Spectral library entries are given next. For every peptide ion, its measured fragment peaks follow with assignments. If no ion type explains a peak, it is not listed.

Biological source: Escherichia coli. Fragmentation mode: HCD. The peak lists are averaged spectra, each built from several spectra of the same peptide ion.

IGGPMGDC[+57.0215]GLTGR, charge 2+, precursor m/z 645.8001
1177.516/22 <y12>
966.416/31 <y9>
835.375/100 <y8>
778.352/23 <y7>
663.327/48 <y6>
560.748/8 <y11^2>
532.237/43 <y10^2>
503.296/14 <y5>
401.152/9 <internal-PMGD>
333.188/19 <y3>
232.141/12 <y2>
228.135/9 <b3>
212.103/22 <internal-GGP>
175.119/24 <y1>
171.113/11 <b2>
153.103/16 <b2-18>
Confidence in the match: firm